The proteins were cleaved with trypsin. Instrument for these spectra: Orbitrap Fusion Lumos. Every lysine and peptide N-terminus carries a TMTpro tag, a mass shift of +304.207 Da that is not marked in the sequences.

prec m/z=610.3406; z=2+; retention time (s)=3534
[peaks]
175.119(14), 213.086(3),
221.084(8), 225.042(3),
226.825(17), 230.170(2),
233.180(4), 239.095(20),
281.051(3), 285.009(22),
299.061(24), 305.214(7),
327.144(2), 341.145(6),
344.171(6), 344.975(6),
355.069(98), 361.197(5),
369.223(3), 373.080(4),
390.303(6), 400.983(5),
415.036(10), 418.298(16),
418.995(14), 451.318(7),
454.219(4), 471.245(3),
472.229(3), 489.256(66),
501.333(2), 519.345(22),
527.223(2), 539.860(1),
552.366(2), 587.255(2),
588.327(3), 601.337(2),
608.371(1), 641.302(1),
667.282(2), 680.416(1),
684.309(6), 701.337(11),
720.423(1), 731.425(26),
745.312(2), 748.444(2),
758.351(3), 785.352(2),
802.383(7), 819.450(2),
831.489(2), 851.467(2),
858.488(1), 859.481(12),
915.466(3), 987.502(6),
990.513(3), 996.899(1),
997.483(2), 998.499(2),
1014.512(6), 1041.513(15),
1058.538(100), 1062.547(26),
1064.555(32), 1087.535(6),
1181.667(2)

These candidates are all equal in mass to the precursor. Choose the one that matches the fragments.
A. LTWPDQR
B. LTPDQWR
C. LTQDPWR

(B)

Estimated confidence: almost certain
Assigned peaks: 489.256 -> y3 | 731.425 -> b4 | 519.345 -> b2 | 418.298 -> b1 | 175.119 -> y1 | 859.481 -> b5 | 701.337 -> y5 | 802.383 -> y6 | 305.214 -> tag ion | 684.309 -> y5-NH3 | 344.171 -> y2-NH3 | 390.303 -> a1 | 341.145 -> int. PDQ | 361.197 -> y2 | 471.245 -> y3-H2O | 472.229 -> y3-NH3 | 527.223 -> int. PDQW | 785.352 -> y6-NH3 | 601.337 -> parent-H2O²⁺ | 831.489 -> a5 | 501.333 -> b2-H2O | 587.255 -> y4-NH3